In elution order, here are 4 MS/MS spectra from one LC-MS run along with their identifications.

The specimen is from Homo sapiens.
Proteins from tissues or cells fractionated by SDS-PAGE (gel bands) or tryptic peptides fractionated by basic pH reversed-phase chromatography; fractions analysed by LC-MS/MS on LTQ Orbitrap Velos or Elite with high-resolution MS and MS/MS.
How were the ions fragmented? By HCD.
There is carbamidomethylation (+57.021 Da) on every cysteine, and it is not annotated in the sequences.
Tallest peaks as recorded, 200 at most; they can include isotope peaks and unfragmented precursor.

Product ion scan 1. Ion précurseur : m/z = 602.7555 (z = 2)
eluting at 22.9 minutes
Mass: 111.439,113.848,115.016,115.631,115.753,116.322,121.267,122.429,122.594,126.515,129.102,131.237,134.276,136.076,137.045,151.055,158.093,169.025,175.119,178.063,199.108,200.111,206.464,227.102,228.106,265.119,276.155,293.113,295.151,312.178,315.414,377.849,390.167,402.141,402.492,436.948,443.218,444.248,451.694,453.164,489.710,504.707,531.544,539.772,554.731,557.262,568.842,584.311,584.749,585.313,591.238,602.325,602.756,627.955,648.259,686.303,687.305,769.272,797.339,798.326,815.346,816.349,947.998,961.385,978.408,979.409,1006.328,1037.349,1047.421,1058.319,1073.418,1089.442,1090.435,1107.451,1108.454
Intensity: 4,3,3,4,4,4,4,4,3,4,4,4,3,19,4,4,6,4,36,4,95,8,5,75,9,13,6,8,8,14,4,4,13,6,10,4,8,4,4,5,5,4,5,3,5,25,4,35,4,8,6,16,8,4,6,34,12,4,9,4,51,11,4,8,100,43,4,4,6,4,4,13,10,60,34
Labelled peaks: 175.12 (y1 +R); 312.18 (y2 +H); 443.22 (y3 +M); 557.26 (y4 +N); 686.30 (y5 +E); 815.35 (y6 +E); 978.41 (y7 +Y); 489.71 (y7++); 1107.45 (y8 +E); 227.10 (b2 +PE); 390.17 (b3 +Y); 158.09 (y1-NH3); 295.15 (y2-NH3); 797.34 (y6-H2O); 798.33 (y6-NH3); 961.39 (y7-NH3); 1089.44 (y8-H2O); 199.11 (a2); 602.76 (precursor++); 265.12 (internal EY-CO); 293.11 (internal EY); 136.08 (imm(Y)); 200.11 (a2 isotope); 228.11 (b2 isotope); 687.31 (y5 isotope); 816.35 (y6 isotope); 979.41 (y7 isotope); 1108.45 (y8 isotope)
Candidate peptides:
#1 PEYEENMHR (confidence 99%)
Chemical formula: C50H73N15O18S
Calculated mass: 1203.4979 Da
Explained intensity: 74%

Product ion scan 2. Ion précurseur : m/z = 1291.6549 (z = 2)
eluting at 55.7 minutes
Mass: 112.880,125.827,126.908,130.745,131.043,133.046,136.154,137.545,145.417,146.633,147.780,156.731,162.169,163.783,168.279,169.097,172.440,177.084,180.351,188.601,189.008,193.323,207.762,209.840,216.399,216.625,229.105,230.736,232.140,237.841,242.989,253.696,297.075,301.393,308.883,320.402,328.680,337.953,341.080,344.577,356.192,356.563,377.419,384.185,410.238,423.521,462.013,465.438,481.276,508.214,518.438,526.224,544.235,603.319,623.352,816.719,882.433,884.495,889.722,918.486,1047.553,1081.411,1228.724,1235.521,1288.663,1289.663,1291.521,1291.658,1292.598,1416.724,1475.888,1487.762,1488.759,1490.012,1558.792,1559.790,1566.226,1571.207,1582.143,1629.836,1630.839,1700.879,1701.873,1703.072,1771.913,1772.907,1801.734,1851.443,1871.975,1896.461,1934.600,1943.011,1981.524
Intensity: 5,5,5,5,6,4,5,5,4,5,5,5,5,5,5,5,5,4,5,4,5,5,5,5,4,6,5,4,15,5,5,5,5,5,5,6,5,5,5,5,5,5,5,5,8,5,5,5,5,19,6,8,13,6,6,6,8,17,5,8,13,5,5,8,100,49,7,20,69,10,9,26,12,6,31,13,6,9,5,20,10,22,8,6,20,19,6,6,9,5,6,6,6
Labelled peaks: 603.32 (y6); 884.50 (y9 +PAL); 1047.55 (y10 +Y); 1288.66 (y13 +PGS); 1416.72 (y14 +Q); 1487.76 (y15 +A); 1558.79 (y16 +A); 1629.84 (y17 +A); 1700.88 (y18 +A); 1771.91 (y19 +A); 544.24 (b7); 882.43 (b11); 526.22 (b7-H2O); 1291.66 (precursor++); 169.10 (internal AP); 410.24 (internal PAVAA); 481.28 (internal PAVAAA); 1289.66 (y13 isotope); 1488.76 (y15 isotope); 1559.79 (y16 isotope); 1630.84 (y17 isotope); 1701.87 (y18 isotope); 1772.91 (y19 isotope)
Candidate peptides:
#1 SGPSGSAPAVAAAAAQPGSYPALSAQAAR (confidence 90%)
Chemical formula: C110H176N34O38
Calculated mass: 2581.2885 Da
Explained intensity: 49%

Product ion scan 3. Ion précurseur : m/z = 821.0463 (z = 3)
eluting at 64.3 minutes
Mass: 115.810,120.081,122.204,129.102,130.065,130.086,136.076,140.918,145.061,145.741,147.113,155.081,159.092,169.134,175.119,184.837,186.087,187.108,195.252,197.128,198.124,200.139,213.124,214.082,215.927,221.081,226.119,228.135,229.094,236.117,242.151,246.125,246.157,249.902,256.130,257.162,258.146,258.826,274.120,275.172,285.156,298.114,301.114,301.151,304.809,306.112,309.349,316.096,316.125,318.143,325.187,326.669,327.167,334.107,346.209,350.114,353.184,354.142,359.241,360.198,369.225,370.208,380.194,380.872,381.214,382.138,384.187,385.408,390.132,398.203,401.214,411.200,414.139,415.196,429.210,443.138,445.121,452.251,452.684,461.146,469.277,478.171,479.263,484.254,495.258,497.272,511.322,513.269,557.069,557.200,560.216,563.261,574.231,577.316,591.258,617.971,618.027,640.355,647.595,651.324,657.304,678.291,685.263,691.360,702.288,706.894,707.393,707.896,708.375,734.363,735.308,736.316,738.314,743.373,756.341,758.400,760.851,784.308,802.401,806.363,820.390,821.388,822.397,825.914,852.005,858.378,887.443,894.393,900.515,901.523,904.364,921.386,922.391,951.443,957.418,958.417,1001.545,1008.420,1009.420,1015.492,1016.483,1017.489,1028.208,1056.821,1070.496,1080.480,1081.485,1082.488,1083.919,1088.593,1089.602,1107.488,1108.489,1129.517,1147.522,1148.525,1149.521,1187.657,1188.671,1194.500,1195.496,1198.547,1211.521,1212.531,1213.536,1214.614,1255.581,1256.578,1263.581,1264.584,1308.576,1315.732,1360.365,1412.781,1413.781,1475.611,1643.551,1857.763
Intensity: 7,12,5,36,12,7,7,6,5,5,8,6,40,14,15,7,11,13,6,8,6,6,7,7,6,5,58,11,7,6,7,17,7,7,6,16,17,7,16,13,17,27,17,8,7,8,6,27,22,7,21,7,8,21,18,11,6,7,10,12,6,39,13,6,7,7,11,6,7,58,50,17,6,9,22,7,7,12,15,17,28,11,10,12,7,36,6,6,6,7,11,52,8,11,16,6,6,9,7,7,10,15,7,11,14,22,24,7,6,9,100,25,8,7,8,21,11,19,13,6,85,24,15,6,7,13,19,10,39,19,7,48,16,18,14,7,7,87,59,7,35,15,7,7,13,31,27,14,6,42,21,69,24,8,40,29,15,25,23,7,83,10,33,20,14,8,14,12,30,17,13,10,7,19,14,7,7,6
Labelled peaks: 147.11 (y1 +K); 275.17 (y2 +Q); 346.21 (y3 +A); 563.26 (y5 +GC); 678.29 (y6 +D); 735.31 (y7 +G); 921.39 (y8 +W); 1008.42 (y9 +S); 1107.49 (y10 +V); 1263.58 (y12 +GV); 145.06 (b2 +SG); 398.20 (b5 +GPV); 497.27 (b6 +V); 657.30 (b7 +C); 957.42 (b10 +N[+0.9840]GQ); 1070.50 (b11 +L); 1198.55 (b12 +Q); 1255.58 (b13 +G); 129.10 (y1-H2O); 130.09 (y1-NH3); 257.16 (y2-H2O); 258.15 (y2-NH3); 904.36 (y8-NH3); 452.68 (y8-NH3++); 380.19 (b5-H2O); 479.26 (b6-H2O); 370.21 (a5); 469.28 (a6); 285.16 (internal QGV); 301.11 (internal N[+0.9840]GQ); 461.15 (internal CN[+0.9840]GQ); 159.09 (imm(W)); 736.32 (y7 isotope); 922.39 (y8 isotope); 958.42 (b10 isotope); 1108.49 (y10 isotope); 1256.58 (b13 isotope); 1264.58 (y12 isotope)
Candidate peptides:
#1 SGGPVVCN[+0.9840]GQLQGVVSWGDGCAQK (confidence 85%)
#2 SGGPVVCNGQ[+0.9840]LQGVVSWGDGCAQK (confidence 10%)
Positional isomers that this scan does not fully resolve.
Chemical formula: C102H161N31O36S2
Calculated mass: 2460.1162 Da
Explained intensity: 33%
Another precursor seems to contribute: DSMIWDCTCIGAGR, charge 2, m/z 821.34; its peaks: 175.12 (y1); 334.11 (b3); 360.20 (y4); 734.36 (y7); 894.39 (y8); 1009.42 (y9); 1195.50 (y10); 1308.58 (y11)

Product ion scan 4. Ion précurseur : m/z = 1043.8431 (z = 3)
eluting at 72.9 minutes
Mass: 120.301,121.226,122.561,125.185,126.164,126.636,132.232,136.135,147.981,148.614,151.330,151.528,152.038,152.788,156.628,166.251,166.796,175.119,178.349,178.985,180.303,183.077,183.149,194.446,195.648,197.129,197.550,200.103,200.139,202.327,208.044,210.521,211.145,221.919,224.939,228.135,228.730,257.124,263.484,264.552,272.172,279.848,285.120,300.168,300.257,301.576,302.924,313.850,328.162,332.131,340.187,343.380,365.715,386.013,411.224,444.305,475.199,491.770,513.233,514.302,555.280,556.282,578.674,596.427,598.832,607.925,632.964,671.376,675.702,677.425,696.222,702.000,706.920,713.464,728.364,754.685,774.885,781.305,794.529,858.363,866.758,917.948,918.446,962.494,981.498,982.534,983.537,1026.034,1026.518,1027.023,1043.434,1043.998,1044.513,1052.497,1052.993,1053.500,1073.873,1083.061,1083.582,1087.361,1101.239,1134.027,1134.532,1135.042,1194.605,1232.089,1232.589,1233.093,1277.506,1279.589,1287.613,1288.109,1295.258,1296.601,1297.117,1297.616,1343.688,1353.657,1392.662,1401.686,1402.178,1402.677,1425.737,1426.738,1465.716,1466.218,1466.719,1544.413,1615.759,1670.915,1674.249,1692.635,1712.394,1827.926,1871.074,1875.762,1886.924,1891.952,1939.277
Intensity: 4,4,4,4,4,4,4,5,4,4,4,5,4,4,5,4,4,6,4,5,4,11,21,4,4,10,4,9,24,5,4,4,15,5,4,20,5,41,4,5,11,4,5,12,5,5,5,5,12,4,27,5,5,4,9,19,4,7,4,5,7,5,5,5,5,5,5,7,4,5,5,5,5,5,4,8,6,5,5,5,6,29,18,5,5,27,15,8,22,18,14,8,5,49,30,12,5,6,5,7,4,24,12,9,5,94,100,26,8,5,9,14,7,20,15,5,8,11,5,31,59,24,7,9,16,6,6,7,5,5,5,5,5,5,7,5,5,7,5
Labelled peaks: 175.12 (y1 +R); 444.31 (y3 +LR); 1194.61 (y10); 774.89 (y13++ +PEQ); 917.95 (y16++ +NAT); 1052.50 (y19++ +PGD); 1134.03 (y20++ +Y); 1232.09 (y22++ +PV); 1296.60 (y23++ +E); 1401.69 (y25++ +PL); 1465.72 (y27++ +GA); 200.10 (b2 +AQ); 257.12 (b3 +G); 328.16 (b4 +A); 1026.52 (b10); 1287.61 (y23-H2O++); 183.08 (b2-NH3); 300.17 (a4); 340.19 (internal PLE); 411.22 (internal APLE); 918.45 (y16++ isotope); 1052.99 (y19++ isotope); 1053.50 (y19++ 2nd isotope); 1134.53 (y20++ isotope); 1135.04 (y20++ 2nd isotope); 1232.59 (y22++ isotope); 1233.09 (y22++ 2nd isotope); 1288.11 (y23-H2O++ isotope); 1402.18 (y25++ isotope); 1402.68 (y25++ 2nd isotope); 1466.22 (y27++ isotope); 1466.72 (y27++ 2nd isotope)
Candidate peptides:
#1 AQGAPLEPVYPGDNATPEQMAQYAADLRR (confidence 90%)
Chemical formula: C135H209N39O45S
Calculated mass: 3128.4985 Da
Explained intensity: 53%